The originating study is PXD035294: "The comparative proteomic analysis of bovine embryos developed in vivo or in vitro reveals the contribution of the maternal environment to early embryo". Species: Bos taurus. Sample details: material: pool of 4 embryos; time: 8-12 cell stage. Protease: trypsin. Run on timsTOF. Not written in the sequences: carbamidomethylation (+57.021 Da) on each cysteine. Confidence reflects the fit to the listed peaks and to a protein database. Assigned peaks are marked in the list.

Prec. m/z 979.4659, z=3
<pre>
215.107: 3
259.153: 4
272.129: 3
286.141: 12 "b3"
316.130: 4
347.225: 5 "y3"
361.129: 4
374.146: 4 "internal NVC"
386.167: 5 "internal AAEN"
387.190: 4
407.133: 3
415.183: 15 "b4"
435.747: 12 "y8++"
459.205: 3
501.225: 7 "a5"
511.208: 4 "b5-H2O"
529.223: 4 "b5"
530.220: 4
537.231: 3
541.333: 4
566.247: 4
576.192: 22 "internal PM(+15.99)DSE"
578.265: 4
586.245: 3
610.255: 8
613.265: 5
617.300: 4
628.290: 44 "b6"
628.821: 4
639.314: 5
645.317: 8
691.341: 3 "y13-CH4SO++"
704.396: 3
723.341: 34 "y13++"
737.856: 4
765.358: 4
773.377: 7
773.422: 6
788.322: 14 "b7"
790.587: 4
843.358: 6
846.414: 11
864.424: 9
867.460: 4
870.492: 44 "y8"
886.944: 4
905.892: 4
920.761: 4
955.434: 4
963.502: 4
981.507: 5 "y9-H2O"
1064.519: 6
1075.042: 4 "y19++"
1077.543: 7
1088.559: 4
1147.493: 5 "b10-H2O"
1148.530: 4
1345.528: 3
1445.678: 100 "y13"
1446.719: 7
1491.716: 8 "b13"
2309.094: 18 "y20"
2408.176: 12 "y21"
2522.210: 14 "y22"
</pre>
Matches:
- (+42.01)-TAAENVCYTLINVPM(+15.99)DSEPPSEISLK [highly likely]
Precursor mass error: -2.5 ppm | Explained intensity: 67% | Bond coverage: 8 of 25 | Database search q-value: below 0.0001 | Protein match: Coatomer subunit beta (COPB1, A0JN39) | Position in protein: 2-27 | Taxon: Bos taurus | Precursor neutral mass: 2935.376 Da | Order taken from the database: T1-A3, Y8-V13, P14-E18, P19-I23, S24-K26